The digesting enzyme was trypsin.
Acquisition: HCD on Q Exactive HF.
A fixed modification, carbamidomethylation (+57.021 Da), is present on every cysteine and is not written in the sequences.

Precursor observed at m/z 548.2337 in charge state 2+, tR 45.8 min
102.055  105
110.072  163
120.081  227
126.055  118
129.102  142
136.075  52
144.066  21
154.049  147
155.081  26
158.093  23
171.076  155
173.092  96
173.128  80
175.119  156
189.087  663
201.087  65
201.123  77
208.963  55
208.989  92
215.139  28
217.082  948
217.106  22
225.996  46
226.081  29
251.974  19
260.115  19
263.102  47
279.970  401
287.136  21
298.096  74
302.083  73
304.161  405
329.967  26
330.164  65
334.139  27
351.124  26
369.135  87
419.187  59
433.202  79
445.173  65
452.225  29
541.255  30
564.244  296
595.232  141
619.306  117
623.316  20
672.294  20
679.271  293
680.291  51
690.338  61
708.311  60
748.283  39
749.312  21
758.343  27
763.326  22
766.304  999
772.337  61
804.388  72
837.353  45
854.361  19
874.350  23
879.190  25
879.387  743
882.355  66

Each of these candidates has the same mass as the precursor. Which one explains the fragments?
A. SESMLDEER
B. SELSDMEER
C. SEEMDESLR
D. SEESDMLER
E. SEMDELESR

B, that is, SELSDMEER.

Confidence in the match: 99%
Labelled peaks:
102.055	immonium E
158.093	y1-NH3
173.128	LS-CO internal
175.119	y1
189.087	a2
201.123	LS internal
217.082	b2
287.136	y2-NH3
304.161	y2
330.164	b3
433.202	y3
564.244	y4
679.271	y5
766.304	y6
879.387	y7